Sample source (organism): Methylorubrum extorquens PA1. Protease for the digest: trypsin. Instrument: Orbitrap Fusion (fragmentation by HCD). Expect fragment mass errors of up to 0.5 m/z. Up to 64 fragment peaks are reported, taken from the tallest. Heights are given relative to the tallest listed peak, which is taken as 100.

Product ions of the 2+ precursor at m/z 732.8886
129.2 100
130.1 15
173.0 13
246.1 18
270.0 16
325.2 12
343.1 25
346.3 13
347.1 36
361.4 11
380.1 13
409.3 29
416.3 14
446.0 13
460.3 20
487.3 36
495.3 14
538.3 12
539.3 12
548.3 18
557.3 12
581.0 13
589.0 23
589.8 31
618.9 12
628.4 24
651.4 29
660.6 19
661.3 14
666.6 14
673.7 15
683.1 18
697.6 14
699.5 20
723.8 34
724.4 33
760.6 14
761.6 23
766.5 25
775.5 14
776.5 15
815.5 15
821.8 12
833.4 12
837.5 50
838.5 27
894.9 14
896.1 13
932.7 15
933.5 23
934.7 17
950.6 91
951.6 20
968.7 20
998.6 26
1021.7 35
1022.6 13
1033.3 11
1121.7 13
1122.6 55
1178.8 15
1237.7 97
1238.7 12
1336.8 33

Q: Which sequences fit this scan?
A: KVDTALADLEFSR - near certain

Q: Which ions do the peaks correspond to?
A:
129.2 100 none
130.1 15 none
173.0 13 none
246.1 18 none
270.0 16 none
325.2 12 b3-H2O
343.1 25 none
346.3 13 none
347.1 36 none
361.4 11 none
380.1 13 none
409.3 29 y3
416.3 14 a4
446.0 13 none
460.3 20 none
487.3 36 a5
495.3 14 none
538.3 12 y4
539.3 12 none
548.3 18 none
557.3 12 none
581.0 13 none
589.0 23 none
589.8 31 none
618.9 12 none
628.4 24 b6
651.4 29 y5
660.6 19 none
661.3 14 none
666.6 14 none
673.7 15 none
683.1 18 none
697.6 14 none
699.5 20 b7
723.8 34 precursor-H2O(2+)
724.4 33 none
760.6 14 none
761.6 23 none
766.5 25 y6
775.5 14 none
776.5 15 none
815.5 15 none
821.8 12 none
833.4 12 none
837.5 50 y7
838.5 27 y7 isotope
894.9 14 none
896.1 13 none
932.7 15 none
933.5 23 y8-NH3
934.7 17 y8-NH3 isotope
950.6 91 y8
951.6 20 y8 isotope
968.7 20 none
998.6 26 none
1021.7 35 y9
1022.6 13 y9 isotope
1033.3 11 none
1121.7 13 none
1122.6 55 y10
1178.8 15 none
1237.7 97 y11
1238.7 12 y11 isotope
1336.8 33 y12

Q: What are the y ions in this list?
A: y3, y4, y5, y6, y7, y8, y9, y10, y11 and y12.

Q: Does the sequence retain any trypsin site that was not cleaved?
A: 1 found, after K1.

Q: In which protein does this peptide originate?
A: Large ribosomal subunit protein uL22 (rplV, A9W4Q6), residues 40 to 52.

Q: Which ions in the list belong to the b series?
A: b6 and b7.